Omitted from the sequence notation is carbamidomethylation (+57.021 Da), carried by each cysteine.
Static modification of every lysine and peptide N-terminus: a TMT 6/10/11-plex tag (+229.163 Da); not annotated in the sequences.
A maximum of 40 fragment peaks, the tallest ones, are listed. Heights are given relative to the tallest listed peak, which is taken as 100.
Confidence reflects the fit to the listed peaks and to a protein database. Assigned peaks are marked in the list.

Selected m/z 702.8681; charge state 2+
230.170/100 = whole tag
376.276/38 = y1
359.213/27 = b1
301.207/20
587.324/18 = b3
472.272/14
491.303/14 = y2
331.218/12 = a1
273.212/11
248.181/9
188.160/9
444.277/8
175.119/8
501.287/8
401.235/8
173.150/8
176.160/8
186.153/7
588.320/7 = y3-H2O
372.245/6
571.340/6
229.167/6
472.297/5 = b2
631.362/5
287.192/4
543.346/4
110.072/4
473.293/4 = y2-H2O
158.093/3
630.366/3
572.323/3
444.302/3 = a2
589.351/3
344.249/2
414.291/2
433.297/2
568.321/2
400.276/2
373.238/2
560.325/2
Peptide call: EIDDPDDK (98%)
Precursor error: +2.2 ppm | Intensity explained: 56% | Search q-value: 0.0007

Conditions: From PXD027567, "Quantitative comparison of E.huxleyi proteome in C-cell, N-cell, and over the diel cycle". The material is from Emiliania huxleyi. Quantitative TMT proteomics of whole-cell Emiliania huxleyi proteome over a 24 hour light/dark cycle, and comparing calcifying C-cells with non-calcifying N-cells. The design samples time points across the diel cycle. The protein sample was treated with trypsin for digestion. The peptide ions were fragmented by HCD; the mass spectrometer was Q Exactive HF.